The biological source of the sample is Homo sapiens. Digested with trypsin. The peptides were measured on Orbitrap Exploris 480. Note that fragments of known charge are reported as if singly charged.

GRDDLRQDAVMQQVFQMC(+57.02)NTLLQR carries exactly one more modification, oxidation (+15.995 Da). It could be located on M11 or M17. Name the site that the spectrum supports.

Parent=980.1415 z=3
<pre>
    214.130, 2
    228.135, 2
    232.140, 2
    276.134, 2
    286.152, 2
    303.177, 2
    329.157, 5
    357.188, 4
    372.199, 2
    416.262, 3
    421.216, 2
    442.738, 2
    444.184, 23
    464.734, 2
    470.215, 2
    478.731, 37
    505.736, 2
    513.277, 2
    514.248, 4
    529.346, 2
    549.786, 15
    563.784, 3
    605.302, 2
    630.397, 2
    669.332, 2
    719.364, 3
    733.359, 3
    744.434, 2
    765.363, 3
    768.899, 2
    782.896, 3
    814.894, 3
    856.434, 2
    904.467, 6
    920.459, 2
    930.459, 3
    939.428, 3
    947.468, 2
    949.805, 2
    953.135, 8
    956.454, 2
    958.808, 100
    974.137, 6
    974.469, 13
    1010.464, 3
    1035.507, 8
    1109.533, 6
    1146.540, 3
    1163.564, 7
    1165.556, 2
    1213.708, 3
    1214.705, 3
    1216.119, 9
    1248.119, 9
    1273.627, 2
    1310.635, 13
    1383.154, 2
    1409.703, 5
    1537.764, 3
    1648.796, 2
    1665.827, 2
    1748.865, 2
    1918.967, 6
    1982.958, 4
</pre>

Agreement with y8 at 1035.507, y9 at 1163.564 and y10 at 1310.635 is found for M11 but not for M17. The site of modification is M11; the peptide is GRDDLRQDAVM(+15.99)QQVFQMC(+57.02)NTLLQR.

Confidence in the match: very strong, 99%
Marked peaks:
y2 +QR: 303.177
y3 +L: 416.262
y4 +L: 529.346
y5 +T: 630.397
y6 +N: 744.434
y7 +C(+57.02): 904.467
y8 +M: 1035.507
y9 +Q: 1163.564
y10 +F: 1310.635
y11 +V: 1409.703
y12 +Q: 1537.764
y13 +Q: 1665.827
y16 +AVM(+15.99): 1982.958
y20(2+): 1248.119
b2 +GR: 214.130
b3 +D: 329.157
b4 +D: 444.184
b6(2+) +LR: 357.188
b7(2+) +Q: 421.216
b8 +D: 956.454
b8(2+): 478.731
b9(2+) +A: 514.248
b10(2+) +V: 563.784
b13(2+) +M(+15.99)QQ: 765.363
b14(2+) +V: 814.894
y2-NH3: 286.152
y9-NH3: 1146.540
y13-NH3: 1648.796
y14-CH4SO: 1748.865
y15-H2O(2+): 947.468
y16-CH4SO: 1918.967
y20-CH4SO(2+): 1216.119
b8-NH3: 939.428
b8-NH3(2+): 470.215
b9-NH3: 1010.464
b9-NH3(2+): 505.736
b10-NH3: 1109.533
precursor-CH4SO(3+): 958.808
precursor-H2O(3+): 974.137
precursor-NH3(3+): 974.469
int QV: 228.135
int FQ: 276.134
int DLRQ: 513.277